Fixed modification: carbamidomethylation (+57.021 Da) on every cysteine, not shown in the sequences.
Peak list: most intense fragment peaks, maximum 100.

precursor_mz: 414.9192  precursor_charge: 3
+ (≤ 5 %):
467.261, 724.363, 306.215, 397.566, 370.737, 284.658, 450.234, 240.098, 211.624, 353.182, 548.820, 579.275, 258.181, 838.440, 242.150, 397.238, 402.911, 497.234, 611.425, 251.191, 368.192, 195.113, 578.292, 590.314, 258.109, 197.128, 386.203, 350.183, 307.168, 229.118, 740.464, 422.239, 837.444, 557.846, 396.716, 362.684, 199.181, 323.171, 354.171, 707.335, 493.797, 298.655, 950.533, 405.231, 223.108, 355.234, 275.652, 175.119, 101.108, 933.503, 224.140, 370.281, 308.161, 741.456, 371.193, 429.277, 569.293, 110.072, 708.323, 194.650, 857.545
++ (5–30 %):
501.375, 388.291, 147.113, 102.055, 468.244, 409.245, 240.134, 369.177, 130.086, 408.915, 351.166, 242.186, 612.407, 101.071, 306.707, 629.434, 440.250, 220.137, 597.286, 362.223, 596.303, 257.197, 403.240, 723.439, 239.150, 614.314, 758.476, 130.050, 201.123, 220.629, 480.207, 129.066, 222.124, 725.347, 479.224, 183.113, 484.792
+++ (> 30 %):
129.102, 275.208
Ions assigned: 147.113 y1 +K, 275.208 y2 +K, 388.291 y3 +I, 194.650 y3++, 501.375 y4 +L, 251.191 y4++, 629.434 y5 +Q, 758.476 y6 +E, 857.545 y7 +V, 429.277 y7++, 493.797 y8++ +E, 557.846 y9++ +K, 386.203 b3 +QKE, 614.314 b5 +VE, 548.820 b9++, 129.102 y1-H2O, 130.086 y1-NH3, 257.197 y2-H2O, 258.181 y2-NH3, 370.281 y3-H2O, 612.407 y5-NH3, 306.707 y5-NH3++, 740.464 y6-H2O, 741.456 y6-NH3, 370.737 y6-H2O++, 484.792 y8-H2O++, 239.150 b2-H2O, 240.134 b2-NH3, 368.192 b3-H2O, 369.177 b3-NH3, 467.261 b4-H2O, 468.244 b4-NH3, 596.303 b5-H2O, 597.286 b5-NH3, 298.655 b5-H2O++, 724.363 b6-H2O, 725.347 b6-NH3, 362.684 b6-H2O++, 837.444 b7-H2O, 950.533 b8-H2O, 101.071 a1, 408.915 p-H2O+++, 409.245 p-NH3+++, 201.123 int(EV-CO), 229.118 int(EV), 240.098 int(EQ-H2O), 242.150 int(QL), 242.186 int(IK), 258.109 int(EQ), 353.182 int(EQL-H2O), 355.234 int(QLI), 371.193 int(EQL), 101.108 immonium K, 102.055 immonium E
Rank 1: QKEVEQLIKK
Match probability: 99%
Modifications: none | Elemental formula: C55H99N15O17 | Calculated mass: 1241.7343 Da | Bonds covered: 9 of 9 | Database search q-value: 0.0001 | Protein match: Proteasome subunit alpha type-4 (PSMA4, P25789) | Residues: 230-239 | Residues whose order the peaks leave open: none

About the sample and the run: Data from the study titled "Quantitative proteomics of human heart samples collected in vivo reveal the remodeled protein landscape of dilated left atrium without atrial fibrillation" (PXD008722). The sample comes from Homo sapiens. Experimental condition: material: right atrium biopsy; clinical group: mitral valve regurgitation; fraction: 6. Protease for the digest: trypsin. Instrument: Q Exactive; fragmentation: HCD.